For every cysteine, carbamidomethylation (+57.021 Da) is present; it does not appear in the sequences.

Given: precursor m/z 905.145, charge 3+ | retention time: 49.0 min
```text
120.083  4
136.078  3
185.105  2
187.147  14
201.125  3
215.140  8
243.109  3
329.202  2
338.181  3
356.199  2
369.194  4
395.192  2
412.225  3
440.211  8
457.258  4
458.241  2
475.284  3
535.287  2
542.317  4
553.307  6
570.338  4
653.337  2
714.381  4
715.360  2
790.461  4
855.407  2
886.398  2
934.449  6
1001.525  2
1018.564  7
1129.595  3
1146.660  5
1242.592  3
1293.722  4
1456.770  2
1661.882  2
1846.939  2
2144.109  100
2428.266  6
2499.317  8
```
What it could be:
1. TLAGNIPSIADFGYFKDLPEILYR - 0.90
Modified residues: none
Chemical formula: C128H193N29O36
Explained intensity: 75%
Backbone bonds with an ion: 10 of 23
Observed mass: 2712.413 Da
Identified fragments: 338.181: y2, 790.461: y6, 1018.564: y8, 1146.660: y9, 1293.722: y10, 1456.770: y11, 1846.939: y15, 2144.109: y18, 2428.266: y21, 2499.317: y22, 215.140: b2, 1001.525: y8-NH3, 440.211: b5-NH3, 553.307: b6-NH3, 187.147: a2, 201.125: internal SI, 243.109: internal AGN, 120.083: F immonium, 136.078: Y immonium

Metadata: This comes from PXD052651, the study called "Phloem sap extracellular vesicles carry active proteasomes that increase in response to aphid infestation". The specimen is from Cucumis melo var. momordica. Sample conditions: material: phloem sap extracellular vesicles. Enzymatic digestion was performed using trypsin. Acquisition was done on TripleTOF 5600.